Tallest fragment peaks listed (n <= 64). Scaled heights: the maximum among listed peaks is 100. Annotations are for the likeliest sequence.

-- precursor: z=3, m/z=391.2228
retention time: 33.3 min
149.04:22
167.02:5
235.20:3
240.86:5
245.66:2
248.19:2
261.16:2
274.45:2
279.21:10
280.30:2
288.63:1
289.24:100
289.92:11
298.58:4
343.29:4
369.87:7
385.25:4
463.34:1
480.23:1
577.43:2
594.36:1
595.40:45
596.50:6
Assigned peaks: y3 +APR (343.29) | y5^2 +PH (289.24) | b3 +(tmt)-HLD (595.40) | b3 M+1 (596.50)
What it could be:
1. (tmt)-HLDPHAPR, probability 90%
PTMs: a TMT 6/10/11-plex tag on the N-terminus
Elemental formula: C49[13C]4H83N16[15N]O13
Matched intensity: 64%
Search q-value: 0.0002
Order not fixed by the main ion series: H1-D3, P4-H5, A6-R8

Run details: The origin of the sample is Paratrimastix pyriformis. Conditions of this sample: material: cells; tmt channels: differential centrifugation subcellular fractions (LOPIT). The digest was prepared with trypsin. Instrument and fragmentation method: Orbitrap Fusion, CID. Low-resolution MS/MS; allow 0.5 m/z on fragment masses.